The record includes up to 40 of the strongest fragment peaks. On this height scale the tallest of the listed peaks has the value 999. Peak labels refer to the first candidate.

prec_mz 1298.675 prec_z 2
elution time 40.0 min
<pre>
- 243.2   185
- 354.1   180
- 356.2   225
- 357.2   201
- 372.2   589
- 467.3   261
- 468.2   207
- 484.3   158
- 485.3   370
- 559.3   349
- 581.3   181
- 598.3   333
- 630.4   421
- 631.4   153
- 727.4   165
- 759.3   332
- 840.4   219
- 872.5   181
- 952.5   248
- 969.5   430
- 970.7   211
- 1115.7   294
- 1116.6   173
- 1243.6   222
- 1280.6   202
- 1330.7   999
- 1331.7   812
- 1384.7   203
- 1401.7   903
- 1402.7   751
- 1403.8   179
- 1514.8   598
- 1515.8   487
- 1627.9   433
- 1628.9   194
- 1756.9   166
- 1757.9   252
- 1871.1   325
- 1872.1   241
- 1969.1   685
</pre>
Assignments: 243.2 b2, 354.1 b3-H2O, 372.2 b3, 467.3 b4-H2O, 485.3 b4, 559.3 y5, 581.3 b5-NH3, 598.3 b5, 630.4 y6, 631.4 y6+i, 759.3 y7, 840.4 b7, 872.5 y8, 952.5 b8-NH3, 969.5 b8, 970.7 b8+i, 1115.7 y10, 1116.6 y10+i, 1243.6 y11, 1330.7 y12, 1331.7 y12+i, 1384.7 y13-NH3, 1401.7 y13, 1402.7 y13+i, 1514.8 y14, 1515.8 y14+i, 1627.9 y15, 1628.9 y15+i, 1756.9 y16, 1871.1 y17, 1872.1 y17+i
Top hit: ELEILQNELLASQNELEANQAVK (almost certain, 99%)
Modifications: none; Formula: C111H186N30O41; Monoisotopic mass: 2595.3392 Da

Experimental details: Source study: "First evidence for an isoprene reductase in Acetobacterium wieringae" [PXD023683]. Conditions of this sample: organism: enrichment culture (Acetobacterium wieringae and Comamonas sp.); material: cells; medium: H2/bicarbonate minimal medium; treatment: no isoprene; time: 10 days. Proteolysis: trypsin. These are HCD spectra acquired on Orbitrap Fusion Lumos. Expect fragment mass errors of up to 0.5 m/z.